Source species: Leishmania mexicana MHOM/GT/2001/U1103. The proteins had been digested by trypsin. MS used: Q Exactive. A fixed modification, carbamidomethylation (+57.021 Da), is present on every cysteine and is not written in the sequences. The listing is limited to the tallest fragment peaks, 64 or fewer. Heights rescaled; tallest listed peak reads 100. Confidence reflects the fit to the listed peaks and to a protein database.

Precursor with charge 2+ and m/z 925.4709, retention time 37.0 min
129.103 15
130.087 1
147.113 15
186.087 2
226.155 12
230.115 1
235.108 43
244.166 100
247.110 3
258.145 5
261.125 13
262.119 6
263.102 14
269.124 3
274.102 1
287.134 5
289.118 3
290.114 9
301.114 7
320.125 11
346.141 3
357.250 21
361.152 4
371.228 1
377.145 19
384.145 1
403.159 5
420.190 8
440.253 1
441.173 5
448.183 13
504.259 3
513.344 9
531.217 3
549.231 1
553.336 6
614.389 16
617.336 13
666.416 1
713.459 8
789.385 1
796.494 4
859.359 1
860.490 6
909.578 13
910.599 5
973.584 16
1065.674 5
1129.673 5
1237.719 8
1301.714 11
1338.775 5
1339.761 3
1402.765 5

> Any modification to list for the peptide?
Yep: oxidation on M12.

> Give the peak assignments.
147.113  y1 +K
244.166  y2 +P
357.250  y3 +I
513.344  y5 +GV
614.389  y6 +T
713.459  y7 +V
860.490  y8 +M[Oxidation]
973.584  y9 +L
1129.673  y11 +GV
1301.714  y13 +GD
1402.765  y14 +T
263.102  b2 +DF
320.125  b3 +G
377.145  b4 +G
448.183  b5 +A
549.231  b6 +T
129.103  y1-H2O
130.087  y1-NH3
226.155  y2-H2O
796.494  y8-CH4SO
909.578  y9-CH4SO
1065.674  y11-CH4SO
1237.719  y13-CH4SO
531.217  b6-H2O
859.359  b10-H2O
235.108  a2
420.190  a5
186.087  int GGA
230.115  int GAT
247.110  int M[Oxidation]V
258.145  int VTG
261.125  int LM[Oxidation]
262.119  int FGG
274.102  int TGD
287.134  int GGAT
371.228  int TGVI

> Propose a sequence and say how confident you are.
DFGGATGDGVLM[Oxidation]VTGVIPK 0.99

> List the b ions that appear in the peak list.
b2, b3, b4, b5 and b6.